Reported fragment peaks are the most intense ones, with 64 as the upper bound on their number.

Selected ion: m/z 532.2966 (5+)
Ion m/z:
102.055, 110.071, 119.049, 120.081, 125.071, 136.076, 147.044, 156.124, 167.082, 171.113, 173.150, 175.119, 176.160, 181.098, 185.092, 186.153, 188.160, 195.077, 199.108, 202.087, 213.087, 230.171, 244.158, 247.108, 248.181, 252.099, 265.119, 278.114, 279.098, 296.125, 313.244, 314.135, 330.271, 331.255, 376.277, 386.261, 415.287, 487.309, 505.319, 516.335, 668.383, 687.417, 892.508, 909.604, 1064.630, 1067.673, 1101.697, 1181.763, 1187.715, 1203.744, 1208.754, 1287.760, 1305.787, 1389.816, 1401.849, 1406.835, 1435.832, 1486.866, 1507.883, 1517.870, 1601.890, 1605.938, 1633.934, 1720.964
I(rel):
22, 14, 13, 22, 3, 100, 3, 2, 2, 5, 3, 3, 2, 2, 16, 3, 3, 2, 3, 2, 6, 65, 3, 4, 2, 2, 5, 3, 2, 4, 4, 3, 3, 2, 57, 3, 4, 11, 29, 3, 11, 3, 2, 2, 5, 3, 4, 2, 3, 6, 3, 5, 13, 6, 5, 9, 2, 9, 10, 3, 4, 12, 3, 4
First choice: DPTTGK[TMT6plex]HK[TMT6plex]GYGFIEYEK[TMT6plex] (0.85)
PTMs: a TMT 6/10/11-plex tag on K6, a TMT 6/10/11-plex tag on K8 and a TMT 6/10/11-plex tag on K17 | Calculated mass: 2656.4469 Da | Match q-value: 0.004 | Species: Homo sapiens | Precursor neutral mass: 2656.447 Da
Fragment matches: 102.055 = imm(E), 110.071 = imm(H), 120.081 = imm(F), 136.076 = imm(Y), 171.113 = internal-PT-CO, 181.098 = internal-PT-H2O, 185.092 = a2, 195.077 = b2-H2O, 199.108 = internal-PT, 213.087 = b2, 230.171 = cleaved tag, 244.158 = y2-H2O^2+, 278.114 = internal-GYG, 296.125 = b3-H2O, 314.135 = b3, 376.277 = y1, 415.287 = internal-GK[TMT6plex], 487.309 = y2-H2O, 505.319 = y2, 516.335 = internal-TGK[TMT6plex], 668.383 = y3, 909.604 = internal-GK[TMT6plex]HK[TMT6plex]

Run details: Sample origin: Homo sapiens. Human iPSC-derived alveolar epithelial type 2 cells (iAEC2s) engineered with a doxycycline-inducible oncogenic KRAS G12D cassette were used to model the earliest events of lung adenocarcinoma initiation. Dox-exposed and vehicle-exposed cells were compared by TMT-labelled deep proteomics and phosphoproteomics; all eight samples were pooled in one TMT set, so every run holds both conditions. Conditions of this sample: strain: iPSC line with NKX2-1 GFP and SFTPC tdTomato reporters; material: iPSC-derived alveolar epithelial type 2 cells; genotype: doxycycline-inducible KRAS G12D in AAVS1; extract: whole proteome; tmt mix: doxycycline vs vehicle. Proteins were digested with trypsin. MS used: Q Exactive HF-X. Charge deconvolution was applied to those fragments whose charge was readable.